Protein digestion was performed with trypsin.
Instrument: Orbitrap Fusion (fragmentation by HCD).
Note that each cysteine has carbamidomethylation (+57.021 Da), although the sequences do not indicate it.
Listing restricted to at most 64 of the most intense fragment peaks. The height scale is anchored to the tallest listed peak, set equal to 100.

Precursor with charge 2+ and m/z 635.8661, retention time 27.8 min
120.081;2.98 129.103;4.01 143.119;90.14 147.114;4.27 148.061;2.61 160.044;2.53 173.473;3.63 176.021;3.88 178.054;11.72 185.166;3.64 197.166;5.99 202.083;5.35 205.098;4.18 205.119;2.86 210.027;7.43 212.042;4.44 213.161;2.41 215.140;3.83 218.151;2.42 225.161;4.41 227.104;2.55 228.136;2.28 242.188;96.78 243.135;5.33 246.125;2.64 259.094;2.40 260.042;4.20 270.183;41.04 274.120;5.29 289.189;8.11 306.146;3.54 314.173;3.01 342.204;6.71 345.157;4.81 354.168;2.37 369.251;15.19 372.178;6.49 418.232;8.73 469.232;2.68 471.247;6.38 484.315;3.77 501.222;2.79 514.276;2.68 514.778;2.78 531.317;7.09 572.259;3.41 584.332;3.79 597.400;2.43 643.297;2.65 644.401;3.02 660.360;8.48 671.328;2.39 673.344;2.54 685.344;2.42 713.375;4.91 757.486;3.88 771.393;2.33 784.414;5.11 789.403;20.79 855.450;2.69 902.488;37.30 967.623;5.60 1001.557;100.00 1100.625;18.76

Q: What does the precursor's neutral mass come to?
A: It is 1269.718 Da, since (m/z − 1.00728) × 2 gives that value.

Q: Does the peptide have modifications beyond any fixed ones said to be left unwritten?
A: No modification to report.

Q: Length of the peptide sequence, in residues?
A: A total of 12 residues.

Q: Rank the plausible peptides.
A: GIVVIEELEAAK (secure, 99%)

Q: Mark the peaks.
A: y1-H2O 129.103, a2 143.119, y1 147.114, int. IV-CO 185.166, int. IV 213.161, int. IE-CO 215.140, y2 218.151, a3 242.188, int. IE 243.135, int. EE 259.094, b3 270.183, y3 289.189, int. LEA 314.173, int. VIE 342.204, int. IEE-H2O 354.168, b4 369.251, int. IEE 372.178, y4 418.232, int. VIEE 471.247, int. EELE 501.222, y5 531.317, y6 660.360, y7-H2O 771.393, y7 789.403, y8 902.488, y9 1001.557, y10 1100.625

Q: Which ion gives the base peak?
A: The ion y9 gives the peak at m/z 1001.557; it corresponds to the last 9 residues (VIEELEAAK), charge 1+.

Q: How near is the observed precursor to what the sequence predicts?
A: Taking 635.8663 as the calculated m/z, the error equals -0.3 ppm.

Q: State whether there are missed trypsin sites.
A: There are none.